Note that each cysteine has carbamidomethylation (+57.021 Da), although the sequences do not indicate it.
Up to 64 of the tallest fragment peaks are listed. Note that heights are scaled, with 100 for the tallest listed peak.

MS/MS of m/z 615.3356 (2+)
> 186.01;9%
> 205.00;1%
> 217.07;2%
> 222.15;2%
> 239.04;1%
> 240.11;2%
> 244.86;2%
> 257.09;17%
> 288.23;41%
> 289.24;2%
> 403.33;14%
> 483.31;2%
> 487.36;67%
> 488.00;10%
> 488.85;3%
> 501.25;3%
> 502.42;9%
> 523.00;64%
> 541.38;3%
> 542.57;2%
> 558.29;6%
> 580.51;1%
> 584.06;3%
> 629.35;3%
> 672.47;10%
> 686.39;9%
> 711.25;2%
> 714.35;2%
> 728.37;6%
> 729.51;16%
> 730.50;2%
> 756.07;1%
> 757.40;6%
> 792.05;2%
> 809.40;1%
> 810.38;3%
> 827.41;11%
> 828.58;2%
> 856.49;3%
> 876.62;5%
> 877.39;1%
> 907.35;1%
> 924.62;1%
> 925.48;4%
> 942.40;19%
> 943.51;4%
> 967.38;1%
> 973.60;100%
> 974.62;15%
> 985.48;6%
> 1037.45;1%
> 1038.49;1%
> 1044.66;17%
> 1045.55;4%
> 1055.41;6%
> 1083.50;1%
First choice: GQAPFGGLVDIR, probability 0.99
PTMs: none
Elemental formula: C55H88N16O16
Calculated mass: 1228.6564 Da
Precursor error: +0.2 ppm
Explained intensity: 86%
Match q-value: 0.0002
Protein match: Putative endonuclease MutS2 (mutSB, P94545)
Position in protein: 61-72
Neutral mass: 1228.657 Da
Marked peaks:
y2: 288.23
y3: 403.33
y4: 502.42
y6: 672.47
y7: 729.51
y8: 876.62
y9: 973.60
y9²⁺: 487.36
y10: 1044.66
y10²⁺: 523.00
b2: 186.01
b3: 257.09
b5: 501.25
b6: 558.29
b8: 728.37
b9: 827.41
b10: 942.40
b11: 1055.41
b6-NH3: 541.38
b9-NH3: 810.38
b10-NH3: 925.48
y7+i: 730.50
b9+i: 828.58
b10+i: 943.51
y9+i: 974.62
y10+i: 1045.55

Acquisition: The sample was obtained from Bacillus subtilis subsp. subtilis str. 168. The study looks for new ribosome rescue factors in Bacillus subtilis and identifies YlmH as a ribosome-associated quality control factor. Proteomics of anti-FLAG pull-downs (YlmH-FLAG, other tagged proteins and an untagged control) confirmed that YlmH co-purifies with 50S ribosomal subunit proteins. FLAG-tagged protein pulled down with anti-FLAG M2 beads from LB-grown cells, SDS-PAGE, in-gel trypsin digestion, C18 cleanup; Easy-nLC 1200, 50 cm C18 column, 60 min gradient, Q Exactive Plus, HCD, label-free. Experimental condition: strain: 168; material: cells; medium: LB; extract: anti-FLAG affinity pull-down, in-gel tryptic digest. Digestion protease: trypsin. Mass spectrometer: Q Exactive Plus. Expect fragment mass errors of up to 0.5 m/z.